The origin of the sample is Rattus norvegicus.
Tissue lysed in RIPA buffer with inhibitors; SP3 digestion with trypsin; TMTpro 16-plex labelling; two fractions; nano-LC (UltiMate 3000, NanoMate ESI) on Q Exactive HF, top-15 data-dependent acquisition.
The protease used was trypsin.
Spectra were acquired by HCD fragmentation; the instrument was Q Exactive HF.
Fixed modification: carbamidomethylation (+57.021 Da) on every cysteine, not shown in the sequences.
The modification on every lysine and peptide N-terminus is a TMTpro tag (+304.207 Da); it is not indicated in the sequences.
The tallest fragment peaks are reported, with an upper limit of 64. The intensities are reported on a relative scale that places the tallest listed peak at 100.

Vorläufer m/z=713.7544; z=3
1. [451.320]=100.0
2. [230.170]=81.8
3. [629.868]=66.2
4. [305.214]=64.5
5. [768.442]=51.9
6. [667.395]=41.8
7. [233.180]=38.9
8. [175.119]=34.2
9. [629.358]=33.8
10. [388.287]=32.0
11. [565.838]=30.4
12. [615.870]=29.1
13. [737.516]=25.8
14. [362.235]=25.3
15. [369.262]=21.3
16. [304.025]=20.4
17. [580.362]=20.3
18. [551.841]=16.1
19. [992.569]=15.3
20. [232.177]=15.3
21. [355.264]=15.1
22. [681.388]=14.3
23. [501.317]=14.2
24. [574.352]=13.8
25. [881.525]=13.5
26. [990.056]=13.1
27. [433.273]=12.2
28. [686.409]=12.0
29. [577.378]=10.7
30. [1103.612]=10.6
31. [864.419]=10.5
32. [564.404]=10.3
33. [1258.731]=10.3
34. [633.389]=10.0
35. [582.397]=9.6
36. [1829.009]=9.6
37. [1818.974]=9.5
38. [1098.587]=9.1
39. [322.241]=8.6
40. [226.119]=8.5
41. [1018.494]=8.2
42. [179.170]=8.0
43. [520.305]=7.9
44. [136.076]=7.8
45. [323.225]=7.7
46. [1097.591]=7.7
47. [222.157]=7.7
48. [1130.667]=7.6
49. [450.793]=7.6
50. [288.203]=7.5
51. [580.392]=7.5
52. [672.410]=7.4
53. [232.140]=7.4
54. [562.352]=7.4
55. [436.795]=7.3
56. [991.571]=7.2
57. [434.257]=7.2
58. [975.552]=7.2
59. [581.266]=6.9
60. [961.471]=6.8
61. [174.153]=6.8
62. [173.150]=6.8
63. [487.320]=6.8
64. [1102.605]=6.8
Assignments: y1 +K = 451.320; y2 +E = 580.362; y3 +S = 667.395; y4 +T = 768.442; y5 +I = 881.525; b1 +K = 737.516; b1 2+ = 369.262; b2 2+ +Y = 450.793; b3 2+ +T = 501.317; b4 +E = 1130.667; b4 2+ = 565.838; b5 +Q = 1258.731; b5 2+ = 629.868; b6 2+ +I = 686.409; y2-H2O = 562.352; y6-H2O = 991.571; imm(Y) = 136.076; whole tag = 305.214
Proposed peptide: KYTEQITSEK [very high]
Modifications: only the fixed ones | Elemental formula: C77[13C]21H162N16[15N]6O29 | Calculated monoisotopic mass: 2138.2405 Da | Precursor error: +0.4 ppm | Share of listed intensity explained: 44% | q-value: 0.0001 | Organism: Rattus norvegicus | Order taken from the database: none